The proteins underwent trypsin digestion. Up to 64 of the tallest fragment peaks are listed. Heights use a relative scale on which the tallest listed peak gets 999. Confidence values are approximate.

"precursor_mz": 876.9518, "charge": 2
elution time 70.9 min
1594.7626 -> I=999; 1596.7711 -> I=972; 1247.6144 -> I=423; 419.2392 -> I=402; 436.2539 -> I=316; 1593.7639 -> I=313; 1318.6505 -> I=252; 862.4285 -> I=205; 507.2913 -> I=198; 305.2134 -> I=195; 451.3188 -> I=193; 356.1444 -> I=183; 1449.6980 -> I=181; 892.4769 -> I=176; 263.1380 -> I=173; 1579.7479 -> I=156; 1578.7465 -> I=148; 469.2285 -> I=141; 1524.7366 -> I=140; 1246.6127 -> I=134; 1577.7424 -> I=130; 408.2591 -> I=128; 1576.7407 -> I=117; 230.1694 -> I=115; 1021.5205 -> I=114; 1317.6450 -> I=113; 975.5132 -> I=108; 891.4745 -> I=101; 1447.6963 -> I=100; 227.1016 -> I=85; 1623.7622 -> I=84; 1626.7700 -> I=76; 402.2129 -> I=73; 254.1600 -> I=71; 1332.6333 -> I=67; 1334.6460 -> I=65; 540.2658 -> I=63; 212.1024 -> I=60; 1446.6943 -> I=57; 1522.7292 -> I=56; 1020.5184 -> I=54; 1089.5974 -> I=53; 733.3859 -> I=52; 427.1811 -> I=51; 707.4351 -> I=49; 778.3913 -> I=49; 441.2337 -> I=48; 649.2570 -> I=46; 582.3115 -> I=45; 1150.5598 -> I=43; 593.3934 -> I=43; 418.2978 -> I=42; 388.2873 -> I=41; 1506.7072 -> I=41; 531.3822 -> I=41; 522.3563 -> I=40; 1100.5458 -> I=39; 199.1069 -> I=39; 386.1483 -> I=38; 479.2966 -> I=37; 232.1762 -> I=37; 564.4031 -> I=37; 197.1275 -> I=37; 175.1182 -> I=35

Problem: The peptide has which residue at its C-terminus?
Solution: Phenylalanine (F).

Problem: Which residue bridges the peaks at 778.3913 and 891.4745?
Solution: That is a gap of 113.0832, so it matches leucine or isoleucine (L/I) (residue mass 113.0841).

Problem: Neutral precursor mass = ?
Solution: Taking the proton mass 1.00728 off the m/z and then multiplying by 2 gives 1751.889 Da.

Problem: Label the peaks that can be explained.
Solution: y2 263.1380, cleaved tag 305.2134, int. PEE 356.1444, y3-NH3 402.2129, a1 408.2591, y3 419.2392, int. APEE 427.1811, b1 436.2539, int. PEEI 469.2285, a2 479.2966, b2 507.2913, int. PEEII 582.3115, b4 733.3859, y6 778.3913, b5 862.4285, y7 891.4745, b6 975.5132, y8 1020.5184, y10 1246.6127, y11 1317.6450

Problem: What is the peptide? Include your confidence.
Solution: (+304.21)-MAPEEIIMDRPF
Probability correct: 99%
Also possible: none close

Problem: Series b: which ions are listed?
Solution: b1, b2, b4, b5 and b6.

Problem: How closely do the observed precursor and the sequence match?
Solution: Expected m/z 876.9528; deviation -1.2 ppm.